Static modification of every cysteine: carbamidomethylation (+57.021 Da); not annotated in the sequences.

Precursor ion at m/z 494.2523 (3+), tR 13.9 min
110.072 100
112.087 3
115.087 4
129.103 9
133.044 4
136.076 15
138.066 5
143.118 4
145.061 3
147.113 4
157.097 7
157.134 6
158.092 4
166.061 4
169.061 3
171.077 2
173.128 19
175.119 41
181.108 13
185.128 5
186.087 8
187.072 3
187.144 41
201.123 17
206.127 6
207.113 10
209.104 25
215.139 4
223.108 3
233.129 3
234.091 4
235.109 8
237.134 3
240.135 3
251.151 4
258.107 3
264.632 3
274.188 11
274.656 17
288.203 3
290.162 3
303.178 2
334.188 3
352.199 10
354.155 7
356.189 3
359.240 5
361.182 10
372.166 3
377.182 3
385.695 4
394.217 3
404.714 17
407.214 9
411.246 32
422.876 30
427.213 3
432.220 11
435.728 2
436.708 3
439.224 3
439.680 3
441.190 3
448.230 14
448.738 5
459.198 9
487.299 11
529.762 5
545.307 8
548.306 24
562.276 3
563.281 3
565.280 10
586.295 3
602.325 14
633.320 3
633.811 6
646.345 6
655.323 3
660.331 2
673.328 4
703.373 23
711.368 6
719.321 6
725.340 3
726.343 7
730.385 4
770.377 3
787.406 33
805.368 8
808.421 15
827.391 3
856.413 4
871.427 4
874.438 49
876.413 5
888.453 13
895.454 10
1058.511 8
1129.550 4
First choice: TLHAYSPYHHVR
ID confidence: very strong
Mods: none; Elemental formula: C68H97N21O17; Calculated monoisotopic mass: 1479.7371 Da; Mass error: -1.4 ppm; Matched intensity: 57%; Cleavages seen: 10 of 11; Stretches of unproven order: T1-L2
Peaks accounted for:
110.072,imm H
175.119,y1
187.144,a2
411.246,y3
422.876,y10^3+
209.104,internal-HA
548.306,y4
274.656,y4^2+
404.714,y6^2+
808.421,y6
136.076,imm Y
448.230,y7^2+
181.108,internal-HA-CO
274.188,y2
565.280,y9^2+
207.113,internal-AY-CO
895.454,y7
352.199,b3
459.198,internal-HAYS
1058.511,y8
235.109,internal-AY
206.127,y3^2+
711.368,y5
633.811,y10^2+
529.762,y8^2+
215.139,b2
251.151,internal-LH
673.328,b6
385.695,b7^2+
158.092,y1-NH3
1129.550,y9
655.323,b6-H2O
237.134,internal-HV
394.217,y3-NH3
356.189,y5^2+
372.166,internal-HAY
439.224,y7-H2O^2+
586.295,b5
112.087,imm R-NH3
334.188,b3-H2O
770.377,b7

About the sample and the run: Source organism: Myxococcus xanthus DK 1622. Conditions of this sample: strain: DK1622 derivative. The digestion used trypsin. Instrument used: Q Exactive.